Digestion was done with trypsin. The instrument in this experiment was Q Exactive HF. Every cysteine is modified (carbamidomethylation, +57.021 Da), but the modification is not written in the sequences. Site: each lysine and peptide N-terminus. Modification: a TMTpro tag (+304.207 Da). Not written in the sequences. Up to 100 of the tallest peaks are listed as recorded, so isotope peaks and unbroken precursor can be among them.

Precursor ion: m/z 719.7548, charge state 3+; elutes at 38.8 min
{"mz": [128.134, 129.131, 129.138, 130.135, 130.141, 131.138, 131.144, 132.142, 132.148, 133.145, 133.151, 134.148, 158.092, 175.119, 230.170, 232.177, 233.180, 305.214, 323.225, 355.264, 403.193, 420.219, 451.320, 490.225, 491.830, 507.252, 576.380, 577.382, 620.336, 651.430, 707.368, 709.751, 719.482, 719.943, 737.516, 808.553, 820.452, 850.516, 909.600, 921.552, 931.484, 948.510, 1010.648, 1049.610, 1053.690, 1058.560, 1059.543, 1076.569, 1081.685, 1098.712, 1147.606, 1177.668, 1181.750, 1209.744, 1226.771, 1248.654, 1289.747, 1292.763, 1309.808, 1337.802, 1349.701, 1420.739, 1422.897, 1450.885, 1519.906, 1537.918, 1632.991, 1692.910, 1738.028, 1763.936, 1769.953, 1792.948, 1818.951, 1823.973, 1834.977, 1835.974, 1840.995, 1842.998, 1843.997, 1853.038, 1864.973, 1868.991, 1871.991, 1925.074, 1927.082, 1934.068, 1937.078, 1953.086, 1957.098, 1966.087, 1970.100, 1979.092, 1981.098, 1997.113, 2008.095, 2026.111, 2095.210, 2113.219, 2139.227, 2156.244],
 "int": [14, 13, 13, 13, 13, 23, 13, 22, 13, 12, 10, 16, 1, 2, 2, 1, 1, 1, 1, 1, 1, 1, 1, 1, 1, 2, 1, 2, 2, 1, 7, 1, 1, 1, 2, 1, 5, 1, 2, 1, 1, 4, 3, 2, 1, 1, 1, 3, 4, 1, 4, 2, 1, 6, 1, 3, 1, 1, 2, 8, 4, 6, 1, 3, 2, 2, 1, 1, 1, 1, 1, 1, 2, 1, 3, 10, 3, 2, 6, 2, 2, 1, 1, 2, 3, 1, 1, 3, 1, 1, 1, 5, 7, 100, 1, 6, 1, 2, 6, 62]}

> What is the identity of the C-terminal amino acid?
R, that is, arginine.

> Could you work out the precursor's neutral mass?
Neutral mass: 2156.243 Da; formula: (m/z − 1.00728) × 3.

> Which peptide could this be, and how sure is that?
KATTAQQISLSSGTR
Confidence in the match: 0.99

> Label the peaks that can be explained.
tag reporter (131.138), tag reporter (132.142), tag reporter (134.148), tag reporter (128.134), tag reporter (130.141), tag reporter (130.135), tag reporter (129.138), tag reporter (129.131), tag reporter (132.148), tag reporter (131.144), tag reporter (133.145), tag reporter (133.151), b7 (1337.802), y7 (707.368), b6 (1209.744), y14 (1420.739), y8 (820.452), y9 (948.510), b5 (1081.685), y11 (1147.606), y13 (1349.701), y12 (1248.654), y10 (1076.569), b4 (1010.648), b8 (1450.885), y1 (175.119), b9 (1537.918), b3 (909.600), b9-H2O (1519.906), b1 (737.516), y5 (507.252), y6 (620.336), a7 (1309.808), a6 (1181.750), b2 (808.553), a5 (1053.690), intact tag (305.214), y4 (420.219), y10-NH3 (1059.543), b10-H2O (1632.991), y9-NH3 (931.484), y10-H2O (1058.560), y1-NH3 (158.092), y5-NH3 (490.225), a8 (1422.897), b11 (1738.028), y4-NH3 (403.193)

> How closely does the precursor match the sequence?
Referenced to the computed m/z of 719.7543, the error is +0.7 ppm.

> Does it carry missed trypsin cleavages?
The sequence shows 1: after K1.

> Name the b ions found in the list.
b1, b2, b3, b4, b5, b6, b7, b8, b9 and b11.